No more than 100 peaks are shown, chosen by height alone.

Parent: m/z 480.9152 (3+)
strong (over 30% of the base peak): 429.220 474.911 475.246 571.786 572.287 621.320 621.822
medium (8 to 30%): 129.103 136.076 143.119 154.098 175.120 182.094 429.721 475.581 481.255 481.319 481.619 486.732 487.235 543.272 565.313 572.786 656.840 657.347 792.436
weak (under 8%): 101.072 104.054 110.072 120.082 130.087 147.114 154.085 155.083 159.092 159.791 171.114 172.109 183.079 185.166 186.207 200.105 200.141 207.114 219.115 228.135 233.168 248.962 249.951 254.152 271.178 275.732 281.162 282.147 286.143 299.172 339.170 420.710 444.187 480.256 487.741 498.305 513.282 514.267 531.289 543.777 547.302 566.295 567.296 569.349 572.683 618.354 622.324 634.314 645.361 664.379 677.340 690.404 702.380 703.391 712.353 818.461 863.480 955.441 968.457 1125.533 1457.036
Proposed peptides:
- QAVGIDYSRFER - 0.99
Modifications: none; Cleavages seen: 7 of 11; Protein match: Threonine synthase (DEACI_0848, A0A8S0XAP4); Species: Acididesulfobacillus acetoxydans; Neutral mass: 1439.724 Da; Stretches of unproven order: Y7-E11
Fragment ions: 175.120 (y1), 429.220 (y6++), 486.732 (y7++), 543.272 (y8++), 571.786 (y9++), 621.320 (y10++), 656.840 (y11++), 200.105 (b2), 299.172 (b3), 677.340 (y5-NH3), 420.710 (y6-NH3++), 1125.533 (y9-NH3), 182.094 (b2-H2O), 183.079 (b2-NH3), 281.162 (b3-H2O), 282.147 (b3-NH3), 339.170 (b4-NH3), 566.295 (b6-H2O), 101.072 (a1), 172.109 (a2), 271.178 (a3), 474.911 (prec-H2O+++), 286.143 (internal-GID), 120.082 (F immonium), 136.076 (Y immonium), 429.721 (y6++ M+1), 475.246 (prec-H2O+++ M+1), 475.581 (prec-H2O+++ M+2), 487.235 (y7++ M+1), 487.741 (y7++ M+2), 543.777 (y8++ M+1), 567.296 (b6-H2O M+1), 572.287 (y9++ M+1), 572.786 (y9++ M+2), 621.822 (y10++ M+1), 622.324 (y10++ M+2), 657.347 (y11++ M+1)
Another precursor seems to contribute: VAGAVGFSVR (2+, m/z 481.78): 171.114 (b2), 228.135 (b3), 565.313 (y5), 664.379 (y6), 792.436 (y8), 863.480 (y9)

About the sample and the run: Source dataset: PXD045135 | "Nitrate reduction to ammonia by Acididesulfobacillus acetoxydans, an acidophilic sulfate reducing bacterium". The origin of the sample is Acididesulfobacillus acetoxydans. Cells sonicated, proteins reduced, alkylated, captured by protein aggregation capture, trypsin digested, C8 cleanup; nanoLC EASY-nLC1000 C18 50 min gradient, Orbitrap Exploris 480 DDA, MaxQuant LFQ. Sample details: strain: DSM 29876; material: cells; medium: anoxic basal medium with glycerol and yeast extract; time: mid-exponential phase; treatment: nitrate as electron acceptor (20 mM nitrate). Proteins were proteolysed with trypsin. The spectra come from Orbitrap Exploris 480, and fragmentation was by HCD.